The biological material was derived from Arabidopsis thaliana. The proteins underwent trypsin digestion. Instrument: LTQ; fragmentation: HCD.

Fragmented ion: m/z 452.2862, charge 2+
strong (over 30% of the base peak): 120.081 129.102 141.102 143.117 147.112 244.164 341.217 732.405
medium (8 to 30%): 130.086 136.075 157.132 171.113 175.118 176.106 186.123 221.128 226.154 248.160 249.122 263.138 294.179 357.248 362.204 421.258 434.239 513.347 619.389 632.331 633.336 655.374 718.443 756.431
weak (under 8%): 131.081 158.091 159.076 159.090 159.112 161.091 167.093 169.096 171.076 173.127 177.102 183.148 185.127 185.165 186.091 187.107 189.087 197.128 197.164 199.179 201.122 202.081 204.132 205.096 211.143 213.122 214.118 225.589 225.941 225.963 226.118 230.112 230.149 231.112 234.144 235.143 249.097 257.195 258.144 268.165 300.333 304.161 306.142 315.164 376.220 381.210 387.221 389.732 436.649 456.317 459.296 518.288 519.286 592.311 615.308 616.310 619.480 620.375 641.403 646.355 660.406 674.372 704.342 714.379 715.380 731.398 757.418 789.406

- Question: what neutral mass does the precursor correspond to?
  Evaluating 2 × (m/z − 1.00728) gives 902.558 Da.

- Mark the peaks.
  y(2)+ 244.164
y(1)-H2O+ 129.102
y(1)+ 147.112
b(1)+ 186.123
y(1)-NH3+ 130.086
y(2)-H2O+ 226.154
imm(Y) 136.075
y(6)+ 718.443
y(3)+ 357.248
b(2)-NH3+ 268.165
a(2)+ 257.195
y(4)+ 456.317
b(5)+ 660.406

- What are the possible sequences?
  - [+57.0215]-KVYVLPK | fairly confident

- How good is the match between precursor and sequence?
  Calculation gives m/z 452.2867, hence an error of -1.2 ppm.